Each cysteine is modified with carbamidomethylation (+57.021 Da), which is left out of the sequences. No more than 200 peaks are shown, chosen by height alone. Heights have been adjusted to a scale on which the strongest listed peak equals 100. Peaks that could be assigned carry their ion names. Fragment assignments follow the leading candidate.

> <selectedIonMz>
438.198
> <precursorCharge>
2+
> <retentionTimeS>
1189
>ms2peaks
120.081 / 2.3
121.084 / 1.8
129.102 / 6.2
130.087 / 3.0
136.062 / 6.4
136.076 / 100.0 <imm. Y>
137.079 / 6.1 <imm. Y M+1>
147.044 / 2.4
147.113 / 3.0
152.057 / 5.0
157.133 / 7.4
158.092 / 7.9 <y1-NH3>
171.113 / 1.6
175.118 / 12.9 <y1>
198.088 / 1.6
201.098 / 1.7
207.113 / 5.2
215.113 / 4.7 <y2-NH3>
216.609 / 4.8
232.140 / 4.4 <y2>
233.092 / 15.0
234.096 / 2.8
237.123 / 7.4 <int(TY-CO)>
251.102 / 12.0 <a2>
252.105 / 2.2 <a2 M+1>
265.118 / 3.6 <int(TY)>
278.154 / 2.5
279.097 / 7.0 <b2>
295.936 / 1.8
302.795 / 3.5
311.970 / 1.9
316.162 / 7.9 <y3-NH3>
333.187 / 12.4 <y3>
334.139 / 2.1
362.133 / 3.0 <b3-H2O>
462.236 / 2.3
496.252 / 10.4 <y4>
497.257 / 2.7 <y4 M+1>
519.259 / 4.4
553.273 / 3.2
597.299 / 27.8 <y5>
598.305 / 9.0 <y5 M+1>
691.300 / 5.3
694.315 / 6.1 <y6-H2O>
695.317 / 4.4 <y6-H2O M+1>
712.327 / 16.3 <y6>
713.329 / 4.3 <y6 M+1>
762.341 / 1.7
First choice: YDTYTGR (confidence 0.99)
PTMs: none; Formula: C38H54N10O14; Monoisotopic mass: 874.3821 Da; Matched intensity: 73%; Backbone bonds with an ion: 6 of 6; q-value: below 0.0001; Taxon: Proteus mirabilis; Residues whose order the peaks leave open: none

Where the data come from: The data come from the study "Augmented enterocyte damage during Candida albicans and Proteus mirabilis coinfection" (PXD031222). Species listed for the study: Candida albicans and Proteus mirabilis HI4320. Conditions of this sample: strain: HI4320; medium: KBM cell culture medium; treatment: none (unconditioned medium); time: 5 h. Protein digestion was performed with trypsin. Tandem mass spectra were obtained on Q Exactive HF.